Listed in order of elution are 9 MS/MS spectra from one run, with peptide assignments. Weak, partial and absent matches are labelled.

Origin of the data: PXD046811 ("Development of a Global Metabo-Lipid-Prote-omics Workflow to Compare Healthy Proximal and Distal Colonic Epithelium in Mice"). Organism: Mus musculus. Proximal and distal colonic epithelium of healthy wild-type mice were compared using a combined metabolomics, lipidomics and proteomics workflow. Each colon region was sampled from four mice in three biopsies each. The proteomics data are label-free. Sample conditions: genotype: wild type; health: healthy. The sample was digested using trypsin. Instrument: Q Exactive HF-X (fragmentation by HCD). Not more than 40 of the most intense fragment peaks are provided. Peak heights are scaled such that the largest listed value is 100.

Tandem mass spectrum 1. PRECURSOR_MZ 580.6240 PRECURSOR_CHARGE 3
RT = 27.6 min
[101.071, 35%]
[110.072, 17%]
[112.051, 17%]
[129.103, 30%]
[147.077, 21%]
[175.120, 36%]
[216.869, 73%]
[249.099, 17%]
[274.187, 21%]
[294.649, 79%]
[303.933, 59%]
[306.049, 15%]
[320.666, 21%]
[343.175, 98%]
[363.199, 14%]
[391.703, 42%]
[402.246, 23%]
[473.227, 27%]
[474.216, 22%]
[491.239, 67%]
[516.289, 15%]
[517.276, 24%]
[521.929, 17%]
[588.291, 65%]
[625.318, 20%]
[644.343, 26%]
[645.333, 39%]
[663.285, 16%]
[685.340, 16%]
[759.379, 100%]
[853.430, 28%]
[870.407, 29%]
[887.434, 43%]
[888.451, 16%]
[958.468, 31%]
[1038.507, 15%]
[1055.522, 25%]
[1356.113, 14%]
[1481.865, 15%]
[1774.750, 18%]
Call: QHPQPPPAQNQN[+0.9840]QVR (tentative); QHPQPPPAQN[+0.9840]QNQVR (doubtful); QHPQPPPAQNQ[+0.9840]NQVR (doubtful)
The site of the modification is ambiguous.
Protein's organism: Mus musculus | Observed mass: 1738.850 Da
Assignments (best match):
101.071	a1
110.072	Imm-H
175.120	y1
249.099	b2-NH3
274.187	y2
294.649	b5++
343.175	b6++
391.703	b7++
402.246	y3
473.227	b4-H2O
474.216	b4-NH3
491.239	b4
517.276	y4
588.291	b5
625.318	y11++
645.333	y5
685.340	b6
759.379	y6
853.430	b8
870.407	y7-NH3
887.434	y7
958.468	y8
1038.507	y9-NH3
1055.522	y9

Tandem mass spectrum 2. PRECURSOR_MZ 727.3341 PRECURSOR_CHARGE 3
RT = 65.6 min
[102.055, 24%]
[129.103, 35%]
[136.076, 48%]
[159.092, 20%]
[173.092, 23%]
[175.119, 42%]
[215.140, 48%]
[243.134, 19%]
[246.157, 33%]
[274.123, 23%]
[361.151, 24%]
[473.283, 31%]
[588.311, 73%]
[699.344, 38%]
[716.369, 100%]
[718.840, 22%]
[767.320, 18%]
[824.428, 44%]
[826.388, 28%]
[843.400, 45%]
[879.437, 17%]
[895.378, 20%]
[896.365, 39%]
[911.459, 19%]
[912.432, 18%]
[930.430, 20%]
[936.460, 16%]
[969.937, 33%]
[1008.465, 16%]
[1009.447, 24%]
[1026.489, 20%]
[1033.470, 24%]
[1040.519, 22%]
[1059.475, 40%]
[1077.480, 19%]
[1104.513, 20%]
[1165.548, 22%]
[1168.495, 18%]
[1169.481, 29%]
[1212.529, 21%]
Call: ELED[-18.0106]RFASEANGYQDNIAR (tentative); ELE[-18.0106]DRFASEANGYQDNIAR (doubtful); ELEDRFAS[-18.0106]EANGYQDNIAR (doubtful)
The site of the modification is ambiguous.
Protein's organism: Mus musculus | Observed mass: 2178.980 Da
Assignments (best match):
102.055	a1
136.076	Imm-Y
175.119	y1
215.140	a2
243.134	b2
246.157	y2
473.283	y4
588.311	y5
699.344	y6-NH3
716.369	y6
843.400	b7
879.437	y7
930.430	b8
936.460	y8
1033.470	y9-NH3
1059.475	b9
1104.513	y10-NH3

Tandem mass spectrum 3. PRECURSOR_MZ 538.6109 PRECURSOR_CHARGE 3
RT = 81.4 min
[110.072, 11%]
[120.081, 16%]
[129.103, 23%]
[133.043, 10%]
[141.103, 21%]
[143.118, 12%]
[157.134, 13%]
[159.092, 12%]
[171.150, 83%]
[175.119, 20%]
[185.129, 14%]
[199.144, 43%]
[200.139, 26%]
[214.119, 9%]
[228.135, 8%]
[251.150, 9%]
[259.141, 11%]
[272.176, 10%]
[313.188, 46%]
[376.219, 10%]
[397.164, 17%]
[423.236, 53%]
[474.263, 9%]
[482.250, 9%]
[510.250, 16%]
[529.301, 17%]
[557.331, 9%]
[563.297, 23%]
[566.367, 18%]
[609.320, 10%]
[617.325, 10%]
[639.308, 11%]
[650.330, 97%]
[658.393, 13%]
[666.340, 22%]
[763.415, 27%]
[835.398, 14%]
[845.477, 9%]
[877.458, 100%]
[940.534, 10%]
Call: VC[+57.0215]HLVGIN[-17.0265]VTDFTR (leaning)
Observed mass: 1612.811 Da
Assignments:
110.072	Imm-H
120.081	Imm-F
133.043	Imm-C(cam)
175.119	y1
259.141	y2-NH3
397.164	b3
423.236	y3
510.250	b4
609.320	b5
639.308	y5
666.340	b6
835.398	y7

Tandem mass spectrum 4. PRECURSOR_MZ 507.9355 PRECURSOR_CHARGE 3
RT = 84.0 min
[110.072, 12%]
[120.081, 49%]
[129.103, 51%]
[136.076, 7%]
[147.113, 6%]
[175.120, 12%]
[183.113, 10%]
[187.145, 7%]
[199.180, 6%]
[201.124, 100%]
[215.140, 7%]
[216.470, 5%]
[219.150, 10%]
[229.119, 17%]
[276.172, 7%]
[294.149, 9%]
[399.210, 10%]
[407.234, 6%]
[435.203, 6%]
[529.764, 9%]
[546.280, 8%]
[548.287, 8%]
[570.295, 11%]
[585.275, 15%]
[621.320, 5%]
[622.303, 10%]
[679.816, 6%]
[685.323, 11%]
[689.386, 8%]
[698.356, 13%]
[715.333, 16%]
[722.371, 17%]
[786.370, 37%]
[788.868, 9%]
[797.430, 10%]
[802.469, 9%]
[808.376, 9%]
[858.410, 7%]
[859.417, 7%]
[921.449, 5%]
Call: DLGAT[-18.0106]WVVLGHSER (doubtful)
Observed mass: 1520.785 Da
Assignments:
110.072	Imm-H
175.120	y1
201.124	a2
229.119	b2
585.275	y5
698.356	y6
797.430	y7

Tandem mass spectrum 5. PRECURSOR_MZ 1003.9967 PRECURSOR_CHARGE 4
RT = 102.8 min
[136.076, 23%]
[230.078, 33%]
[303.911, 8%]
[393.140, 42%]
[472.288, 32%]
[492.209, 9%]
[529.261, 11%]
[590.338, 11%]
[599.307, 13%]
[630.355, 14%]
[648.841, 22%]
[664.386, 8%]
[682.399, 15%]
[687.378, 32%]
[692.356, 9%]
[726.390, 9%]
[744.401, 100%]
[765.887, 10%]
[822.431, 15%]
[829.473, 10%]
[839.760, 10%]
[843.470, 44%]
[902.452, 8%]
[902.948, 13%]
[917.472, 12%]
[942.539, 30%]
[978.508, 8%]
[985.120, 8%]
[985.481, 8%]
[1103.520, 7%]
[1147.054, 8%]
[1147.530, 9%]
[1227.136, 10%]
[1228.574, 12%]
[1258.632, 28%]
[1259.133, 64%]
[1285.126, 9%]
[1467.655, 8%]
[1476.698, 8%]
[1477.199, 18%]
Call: RLGKPEDC[+57.0215]AGIVSFLC[+57.0215]SEDASYINGETVVVGGGTPSRL isolated at M+2 (tentative); RLGKPEDC[+57.0215]AGIVSFLC[+57.0215]SEDASYIN[+0.9840]GETVVVGGGTPSRL isolated at M+1 (tentative)
The 1 Da shift has two readings: isotope or deamidation.
Protein's organism: Mus musculus | Observed mass: 4011.958 Da (M+2 peak)
Assignments (best match):
136.076	Imm-Y
472.288	y4
599.307	b11++
630.355	y6
648.841	b12++
664.386	b6-NH3
687.378	y7
692.356	b13++
726.390	y8-H2O
744.401	y8
765.887	b14++
822.431	b15++
843.470	y9
902.452	b16++
902.948	b16++ 13C
942.539	y10
1103.520	b20++
1228.574	b22++
1285.126	b23++
1476.698	b27-H2O++
1477.199	b27-H2O++ 13C

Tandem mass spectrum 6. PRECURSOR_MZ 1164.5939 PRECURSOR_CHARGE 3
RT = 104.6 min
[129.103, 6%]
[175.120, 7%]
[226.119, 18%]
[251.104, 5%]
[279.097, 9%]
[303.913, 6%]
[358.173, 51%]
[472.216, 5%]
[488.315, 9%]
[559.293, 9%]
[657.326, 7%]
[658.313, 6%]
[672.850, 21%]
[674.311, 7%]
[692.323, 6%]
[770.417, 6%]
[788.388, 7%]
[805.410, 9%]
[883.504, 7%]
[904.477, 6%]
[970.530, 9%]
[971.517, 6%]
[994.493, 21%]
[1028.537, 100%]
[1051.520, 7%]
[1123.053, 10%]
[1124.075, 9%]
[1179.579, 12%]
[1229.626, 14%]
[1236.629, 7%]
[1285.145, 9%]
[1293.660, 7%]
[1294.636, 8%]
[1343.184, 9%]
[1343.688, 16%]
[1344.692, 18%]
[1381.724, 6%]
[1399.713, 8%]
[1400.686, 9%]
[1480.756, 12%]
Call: DYVNSLLVQGGVGSLPGTSDSVPTLDVENIC[+57.0215]KR isolated at M+2 (fairly confident)
PTMs: carbamidomethylation on C31 | Calculated monoisotopic mass: 3488.7457 Da | Matched intensity: 39% | Protein's organism: Mus musculus | Observed mass: 3490.760 Da (M+2 peak) | Residues the ladder does not order: D1-Y2, V3-L6, G10-V12, G13-L15, P16-V22, P23-K32
Assignments:
175.120	y1
251.104	a2
279.097	b2
559.293	y4-NH3
672.850	y11++
674.311	b6-H2O
692.323	b6
788.388	b7-NH3
805.410	b7
904.477	b8
994.493	y18++
1123.053	y21++
1229.626	y24++
1285.145	y25-NH3++
1293.660	y25++
1343.184	y26++
1343.688	y26++ 13C
1344.692	y11
1399.713	y27++

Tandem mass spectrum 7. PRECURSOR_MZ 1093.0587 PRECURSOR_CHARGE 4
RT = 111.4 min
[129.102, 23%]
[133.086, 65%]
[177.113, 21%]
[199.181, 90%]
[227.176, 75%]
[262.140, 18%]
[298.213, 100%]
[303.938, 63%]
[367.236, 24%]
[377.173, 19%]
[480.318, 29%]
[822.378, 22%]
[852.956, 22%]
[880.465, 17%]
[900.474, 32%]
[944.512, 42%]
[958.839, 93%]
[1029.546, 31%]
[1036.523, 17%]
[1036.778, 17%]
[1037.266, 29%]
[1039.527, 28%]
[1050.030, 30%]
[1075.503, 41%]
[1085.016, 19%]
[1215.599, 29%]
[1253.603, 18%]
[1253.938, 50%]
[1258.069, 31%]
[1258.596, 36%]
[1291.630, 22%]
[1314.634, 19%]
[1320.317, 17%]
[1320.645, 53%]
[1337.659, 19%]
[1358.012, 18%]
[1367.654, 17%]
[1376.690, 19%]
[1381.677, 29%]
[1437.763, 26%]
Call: LIALSIDSVEDHLAWSKDINAYN[+0.9840]GETPTEKLPFPIIDDK (tentative)
Observed mass: 4368.206 Da
Assignments:
129.102	y1-H2O
199.181	a2
227.176	b2
262.140	y2
298.213	b3
377.173	y3
480.318	b5-H2O
900.474	y16++
944.512	y8
1036.523	y37++++
1036.778	y37++++ 13C
1039.527	y18++
1253.603	y33+++
1253.938	y33+++ 13C
1320.317	y35+++
1320.645	y35+++ 13C
1358.012	y36+++
1381.677	y37+++

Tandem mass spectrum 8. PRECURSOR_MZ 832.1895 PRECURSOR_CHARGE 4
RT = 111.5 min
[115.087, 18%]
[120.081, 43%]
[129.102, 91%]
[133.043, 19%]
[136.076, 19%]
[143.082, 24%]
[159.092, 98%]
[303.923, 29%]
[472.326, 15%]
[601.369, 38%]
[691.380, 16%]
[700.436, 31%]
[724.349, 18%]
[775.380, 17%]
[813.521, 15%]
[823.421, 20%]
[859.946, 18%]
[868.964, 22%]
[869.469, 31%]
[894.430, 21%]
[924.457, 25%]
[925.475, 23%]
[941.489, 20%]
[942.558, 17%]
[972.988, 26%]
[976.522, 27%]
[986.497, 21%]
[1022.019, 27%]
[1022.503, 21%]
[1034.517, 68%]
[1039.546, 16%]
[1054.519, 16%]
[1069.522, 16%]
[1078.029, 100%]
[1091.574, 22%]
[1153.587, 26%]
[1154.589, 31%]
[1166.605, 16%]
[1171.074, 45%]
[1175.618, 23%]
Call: KWIFQLC[+57.0215]PATETIVENLKPN[+0.9840]TVYEFGVK (doubtful); KWIFQLC[+57.0215]PATETIVEN[+0.9840]LKPNTVYEFGVK (doubtful)
The site of the modification is ambiguous.
Observed mass: 3324.729 Da
Assignments (best match):
120.081	Imm-F
129.102	y1-H2O
133.043	Imm-C(cam)
136.076	Imm-Y
159.092	Imm-W
869.469	y15++
925.475	y8-NH3
976.522	b7
1091.574	y19++
1154.589	y10

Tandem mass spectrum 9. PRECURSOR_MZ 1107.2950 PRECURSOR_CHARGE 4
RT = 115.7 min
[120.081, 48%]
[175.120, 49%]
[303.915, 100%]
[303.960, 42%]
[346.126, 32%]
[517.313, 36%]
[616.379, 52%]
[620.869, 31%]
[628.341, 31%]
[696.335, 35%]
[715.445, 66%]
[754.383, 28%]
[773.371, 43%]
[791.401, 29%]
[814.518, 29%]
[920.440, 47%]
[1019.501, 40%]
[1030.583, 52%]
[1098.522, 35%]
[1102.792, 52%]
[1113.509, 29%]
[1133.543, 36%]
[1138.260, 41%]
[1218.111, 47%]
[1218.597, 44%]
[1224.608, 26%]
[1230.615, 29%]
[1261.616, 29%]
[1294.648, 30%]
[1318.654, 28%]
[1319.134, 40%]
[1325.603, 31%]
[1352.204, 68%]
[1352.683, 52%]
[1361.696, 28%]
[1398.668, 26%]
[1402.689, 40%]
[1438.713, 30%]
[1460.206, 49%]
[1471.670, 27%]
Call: [+43.0058]-SSEEGKLFVGGLNFNTDEQALEDHFSSFGPISEVVVVKDR (doubtful); SSEEGK[+43.0058]LFVGGLNFNTDEQALEDHFSSFGPISEVVVVKDR (doubtful)
The site of the modification is ambiguous.
Observed mass: 4425.151 Da
Assignments (best match):
120.081	Imm-F
175.120	y1
346.126	internal SEE
517.313	y4
616.379	y5
620.869	y11++
715.445	y6
814.518	y7
1030.583	y9
1102.792	parent-H2O++++
1230.615	b12-NH3
1294.648	y23++
1361.696	b13
1402.689	y25++